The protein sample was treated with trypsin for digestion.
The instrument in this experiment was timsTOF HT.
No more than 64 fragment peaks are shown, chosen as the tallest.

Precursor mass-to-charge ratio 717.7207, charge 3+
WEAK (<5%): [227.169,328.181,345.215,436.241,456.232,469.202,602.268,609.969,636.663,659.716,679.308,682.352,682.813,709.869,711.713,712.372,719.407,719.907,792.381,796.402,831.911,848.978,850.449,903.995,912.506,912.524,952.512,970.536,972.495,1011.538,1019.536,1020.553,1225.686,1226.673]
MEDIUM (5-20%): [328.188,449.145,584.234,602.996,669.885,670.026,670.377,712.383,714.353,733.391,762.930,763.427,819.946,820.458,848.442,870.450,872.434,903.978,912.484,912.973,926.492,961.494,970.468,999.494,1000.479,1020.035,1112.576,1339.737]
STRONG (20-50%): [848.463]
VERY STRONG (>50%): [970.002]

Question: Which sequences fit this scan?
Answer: LVDQGNSVIIIEHNMDIIK
Conf.: 0.99
Next best: -

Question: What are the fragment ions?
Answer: y17 2+ 970.002, y15 2+ 848.463, y17-NH3 2+ 961.494, y7 870.450, y9 1112.576, y16 2+ 912.484, y8 999.494, y6 733.391, b3 328.188, y11 2+ 669.885, y18 2+ 13C 1020.035, y13 2+ 13C 763.427, b9 926.492, b7 714.353, y13 2+ 762.930, y16-NH3 2+ 903.978, y14 2+ 819.946, y12 2+ 13C 719.907, y12 2+ 719.407, y18 2+ 1019.536, parent-H2O 3+ 711.713

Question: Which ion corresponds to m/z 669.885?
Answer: Peak m/z 669.885 -> y11 2+: the last 11 residues (IIIEHNMDIIK), charge 2+.

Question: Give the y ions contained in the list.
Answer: y6, y7, y8, y9, y11, y12, y13, y14, y15, y16, y17 and y18.

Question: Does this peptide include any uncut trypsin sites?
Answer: Missed sites: 0.

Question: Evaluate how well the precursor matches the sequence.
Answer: -0.1 ppm, based on a calculated m/z of 717.7208.